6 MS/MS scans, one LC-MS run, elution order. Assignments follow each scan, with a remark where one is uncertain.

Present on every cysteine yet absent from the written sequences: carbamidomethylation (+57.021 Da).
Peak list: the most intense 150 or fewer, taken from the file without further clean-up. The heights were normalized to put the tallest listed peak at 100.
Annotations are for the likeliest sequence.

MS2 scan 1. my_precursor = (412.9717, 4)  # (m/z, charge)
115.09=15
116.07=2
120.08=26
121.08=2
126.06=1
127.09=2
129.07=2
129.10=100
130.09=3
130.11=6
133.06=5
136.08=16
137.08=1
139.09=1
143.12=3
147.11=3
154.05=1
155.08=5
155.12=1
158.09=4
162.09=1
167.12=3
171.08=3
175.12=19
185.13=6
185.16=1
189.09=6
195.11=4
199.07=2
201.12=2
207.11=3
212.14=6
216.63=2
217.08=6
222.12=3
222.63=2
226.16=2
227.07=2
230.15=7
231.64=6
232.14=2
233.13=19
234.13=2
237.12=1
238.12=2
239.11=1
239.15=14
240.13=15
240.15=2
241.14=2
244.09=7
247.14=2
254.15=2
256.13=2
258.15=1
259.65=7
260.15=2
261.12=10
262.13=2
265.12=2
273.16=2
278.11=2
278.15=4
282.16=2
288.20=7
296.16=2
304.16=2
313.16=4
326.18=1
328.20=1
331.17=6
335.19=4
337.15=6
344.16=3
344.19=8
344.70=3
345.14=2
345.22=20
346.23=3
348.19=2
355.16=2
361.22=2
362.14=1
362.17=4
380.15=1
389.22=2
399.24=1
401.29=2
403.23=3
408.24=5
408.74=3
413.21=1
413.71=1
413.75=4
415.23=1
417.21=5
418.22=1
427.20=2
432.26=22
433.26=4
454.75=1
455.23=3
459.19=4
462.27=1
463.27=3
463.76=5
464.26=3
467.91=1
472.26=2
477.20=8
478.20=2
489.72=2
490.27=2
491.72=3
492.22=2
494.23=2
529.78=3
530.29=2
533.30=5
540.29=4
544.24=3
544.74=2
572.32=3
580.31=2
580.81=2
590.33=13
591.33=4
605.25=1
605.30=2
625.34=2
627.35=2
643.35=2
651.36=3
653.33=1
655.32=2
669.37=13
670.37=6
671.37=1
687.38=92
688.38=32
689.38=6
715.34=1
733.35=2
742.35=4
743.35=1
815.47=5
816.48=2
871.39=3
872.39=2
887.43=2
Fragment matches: 136.08 immonium Y, 137.08 immonium Y M+1, 158.09 y1-NH3, 175.12 y1, 212.14 b2-H2O, 216.63 y4++, 230.15 b2, 237.12 b4-NH3++, 238.12 int(PGT-H2O), 240.13 int(SGL-H2O), 241.14 int(SGL-H2O) M+1, 256.13 int(PGT), 258.15 int(SGL), 288.20 y2, 296.16 b5++, 328.20 y3-NH3, 335.19 y7-H2O++, 344.16 int(PYT-H2O), 344.19 y7++, 344.70 y7++ M+1, 345.14 int(TDQ), 345.22 y3, 346.23 y3 M+1, 362.14 int(YTD-H2O), 362.17 int(PYT), 380.15 int(YTD), 389.22 int(KPY), 399.24 y8-H2O++, 408.24 y8++, 408.74 y8++ M+1, 415.23 y4-NH3, 432.26 y4, 433.26 y4 M+1, 462.27 a4, 463.27 y9-H2O++, 463.76 y9-NH3++, 464.26 y9-NH3++ M+1, 472.26 b4-H2O, 477.20 int(PYTD), 478.20 int(PYTD) M+1, 490.27 b4, 529.78 y10++, 530.29 y10++ M+1, 533.30 y5, 572.32 y6-H2O, 580.31 y11++, 580.81 y11++ M+1, 590.33 y6, 591.33 y6 M+1, 653.33 y12-NH3++, 669.37 y7-H2O, 670.37 y7-H2O M+1, 687.38 y7, 688.38 y7 M+1, 689.38 y7 M+2, 733.35 int(PYTDQK), 815.47 y8, 816.48 y8 M+1
Match: TKPYTDQKPGTSGLR [0.98]
Formula: C71H117N21O24
Backbone bonds with an ion: 11 of 14
Protein: Phosphoglucomutase 1 (efcab7, A0A671W698)
Residues: 69-83
Likely co-fragmented peptide: FSEESDHVER, charge 3, m/z 412.18; its peaks: 304.16 y2, 403.23 y3, 540.29 y4, 655.32 y5, 742.35 y6, 871.39 y7

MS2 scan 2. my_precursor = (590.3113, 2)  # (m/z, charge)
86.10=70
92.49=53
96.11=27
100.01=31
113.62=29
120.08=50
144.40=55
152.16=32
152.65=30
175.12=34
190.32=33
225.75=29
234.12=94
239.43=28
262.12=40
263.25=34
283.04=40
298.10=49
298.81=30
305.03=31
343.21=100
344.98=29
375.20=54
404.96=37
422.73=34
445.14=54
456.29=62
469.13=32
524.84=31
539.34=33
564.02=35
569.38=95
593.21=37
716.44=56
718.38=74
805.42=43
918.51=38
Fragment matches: 86.10 immonium L/I, 120.08 immonium F, 175.12 y1, 234.12 a2, 262.12 b2, 375.20 b3, 718.38 y6, 805.42 y7, 918.51 y8
Match: NFLSPYVSPR [0.90]
Formula: C55H82N14O15
Backbone bonds with an ion: 4 of 9
Protein: Transferrin receptor protein 1 (LOC115573414, A0A671UJZ8)
Residues: 696-705
Likely co-fragmented peptide: EGEM[Oxidation]FLLPAR, charge 2, m/z 589.80; its peaks: 343.21 y3, 456.29 y4, 569.38 y5, 716.44 y6

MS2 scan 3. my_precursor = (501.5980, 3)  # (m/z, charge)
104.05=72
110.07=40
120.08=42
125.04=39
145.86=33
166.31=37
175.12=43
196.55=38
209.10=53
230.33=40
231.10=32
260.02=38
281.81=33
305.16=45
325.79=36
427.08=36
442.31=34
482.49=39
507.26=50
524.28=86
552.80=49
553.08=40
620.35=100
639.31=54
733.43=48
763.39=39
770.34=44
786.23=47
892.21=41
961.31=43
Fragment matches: 104.05 immonium M, 110.07 immonium H, 120.08 immonium F, 175.12 y1, 209.10 b2, 305.16 y2-NH3, 507.26 b5, 524.28 y4, 620.35 b6, 639.31 y5, 733.43 b7, 770.34 y6
Match: AHQGLLLMDTTFR [0.99]
Formula: C66H107N19O19S
Backbone bonds with an ion: 7 of 12
Protein: Pyruvate carboxylase (PC, A0A671YZ76)
Residues: 566-578

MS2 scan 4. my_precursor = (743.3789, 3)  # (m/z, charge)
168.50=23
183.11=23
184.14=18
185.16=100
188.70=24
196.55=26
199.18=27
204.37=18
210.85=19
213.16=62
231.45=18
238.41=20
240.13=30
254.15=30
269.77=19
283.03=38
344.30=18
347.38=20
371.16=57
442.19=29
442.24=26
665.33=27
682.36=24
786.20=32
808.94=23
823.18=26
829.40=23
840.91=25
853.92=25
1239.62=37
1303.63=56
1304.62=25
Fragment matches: 185.16 a2, 213.16 b2, 371.16 int(PSAD), 442.19 int(PSADA), 665.33 y6-NH3, 682.36 y6, 829.40 y7, 1303.63 y11
Match: VIISAPSADAPMFVM[Oxidation]GVNHQK [0.60]

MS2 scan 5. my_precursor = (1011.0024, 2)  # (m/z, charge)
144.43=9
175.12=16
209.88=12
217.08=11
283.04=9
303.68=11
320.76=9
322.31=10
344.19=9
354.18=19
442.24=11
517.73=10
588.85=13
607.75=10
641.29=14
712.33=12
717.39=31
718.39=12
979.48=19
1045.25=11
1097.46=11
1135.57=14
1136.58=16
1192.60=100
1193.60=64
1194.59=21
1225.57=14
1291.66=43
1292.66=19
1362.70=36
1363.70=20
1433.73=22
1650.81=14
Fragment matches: 175.12 y1, 217.08 int(DT), 354.18 b5-H2O, 641.29 b8-H2O, 712.33 b9-H2O, 717.39 y6, 718.39 y6 M+1, 979.48 y8, 1135.57 y10, 1136.58 y10 M+1, 1192.60 y11, 1193.60 y11 M+1, 1194.59 y11 M+2, 1291.66 y12, 1292.66 y12 M+1, 1362.70 y13, 1363.70 y13 M+1, 1433.73 y14
Match: GTGGVDTAAVGGVFDISNLDR [0.90]
Formula: C85H137N25O32
Backbone bonds with an ion: 8 of 20
Protein: Creatine kinase U-type, mitochondrial (CKMT1A, A0A671XXI4)
Residues: 353-373

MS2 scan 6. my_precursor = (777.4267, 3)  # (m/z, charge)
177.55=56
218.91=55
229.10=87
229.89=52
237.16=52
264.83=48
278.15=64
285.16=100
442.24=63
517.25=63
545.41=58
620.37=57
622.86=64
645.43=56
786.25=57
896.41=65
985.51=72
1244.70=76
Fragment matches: 278.15 y2, 285.16 b3, 622.86 y11++, 985.51 b11, 1244.70 y11
Match: NLGMIAGGTGITPMLQIITAVMK [0.60]

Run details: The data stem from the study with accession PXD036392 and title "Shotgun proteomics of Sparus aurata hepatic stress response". organism=Sparus aurata. Digest: trypsin. Data acquired on Q Exactive.